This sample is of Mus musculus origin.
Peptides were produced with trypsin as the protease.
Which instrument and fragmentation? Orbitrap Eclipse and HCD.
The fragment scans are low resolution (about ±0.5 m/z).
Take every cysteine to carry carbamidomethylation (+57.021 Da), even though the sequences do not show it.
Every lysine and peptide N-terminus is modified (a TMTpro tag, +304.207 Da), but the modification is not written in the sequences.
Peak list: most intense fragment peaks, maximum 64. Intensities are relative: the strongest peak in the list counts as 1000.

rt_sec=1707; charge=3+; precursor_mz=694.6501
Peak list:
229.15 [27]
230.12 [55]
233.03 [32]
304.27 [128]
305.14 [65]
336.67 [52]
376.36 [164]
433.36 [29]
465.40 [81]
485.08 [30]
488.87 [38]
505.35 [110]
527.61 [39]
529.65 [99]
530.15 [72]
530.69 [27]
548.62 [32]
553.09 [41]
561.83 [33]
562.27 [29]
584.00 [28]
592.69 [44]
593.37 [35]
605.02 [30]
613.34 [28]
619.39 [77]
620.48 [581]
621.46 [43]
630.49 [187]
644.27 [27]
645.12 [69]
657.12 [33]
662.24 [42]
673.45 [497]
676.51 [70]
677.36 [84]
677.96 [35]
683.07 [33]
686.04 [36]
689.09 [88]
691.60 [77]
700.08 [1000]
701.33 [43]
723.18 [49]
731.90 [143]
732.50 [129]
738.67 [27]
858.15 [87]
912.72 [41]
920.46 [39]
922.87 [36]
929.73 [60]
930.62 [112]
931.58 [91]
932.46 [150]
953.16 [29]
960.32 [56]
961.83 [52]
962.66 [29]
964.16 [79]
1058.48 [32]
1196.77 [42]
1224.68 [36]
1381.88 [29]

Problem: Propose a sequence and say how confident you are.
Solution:
1. AEDPQDEQERM[Oxidation]EER (0.99)

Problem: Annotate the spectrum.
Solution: [(304.27, "y2"), (376.36, "b1"), (505.35, "b2"), (561.83, "y8²⁺"), (619.39, "y9²⁺"), (620.48, "b3"), (621.46, "b3 M+1"), (673.45, "b9²⁺"), (689.09, "prec-H2O³⁺"), (731.90, "y11²⁺"), (932.46, "a6")]

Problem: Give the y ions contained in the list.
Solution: y2, y8, y9 and y11.

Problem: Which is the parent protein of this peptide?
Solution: Ankyrin-2 (Ank2, Q8C8R3), residues 3512 to 3525.

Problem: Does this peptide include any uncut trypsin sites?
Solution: 1, on the C-terminal side of R10.

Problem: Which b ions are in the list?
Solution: b1, b2, b3 and b9.